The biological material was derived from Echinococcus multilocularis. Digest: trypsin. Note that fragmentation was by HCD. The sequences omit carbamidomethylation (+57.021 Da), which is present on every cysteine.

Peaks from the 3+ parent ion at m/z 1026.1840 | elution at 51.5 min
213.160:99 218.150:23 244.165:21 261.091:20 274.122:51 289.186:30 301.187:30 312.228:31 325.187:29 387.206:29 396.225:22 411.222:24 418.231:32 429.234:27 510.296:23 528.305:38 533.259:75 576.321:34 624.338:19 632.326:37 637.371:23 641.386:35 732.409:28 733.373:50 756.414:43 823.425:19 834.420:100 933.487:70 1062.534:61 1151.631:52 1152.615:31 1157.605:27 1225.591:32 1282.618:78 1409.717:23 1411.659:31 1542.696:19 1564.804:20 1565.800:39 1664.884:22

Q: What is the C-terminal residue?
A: Lysine, i.e. K.

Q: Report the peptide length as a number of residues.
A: It has 29 residues.

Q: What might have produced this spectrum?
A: {"VLVSEIDPINALQAAMEGYEVTTVDEAAK": 0.99}

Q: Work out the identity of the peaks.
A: 834.42 is y8, 213.16 is b2, 1282.62 is y12, 533.26 is y5, 933.49 is y9, 1062.53 is y10, 1151.63 is b11, 274.12 is AAM internal, 733.37 is y7, 756.41 is b7, 528.31 is b5, 632.33 is y6, 641.39 is b6, 1225.59 is y11, 418.23 is y4, 1411.66 is y13, 312.23 is b3, 289.19 is y3, 325.19 is PIN internal, 429.23 is LVSE internal, 218.15 is y2, 637.37 is PINALQ internal, 510.30 is b5-18, 396.23 is PINA internal, 261.09 is ME internal, 1542.70 is y14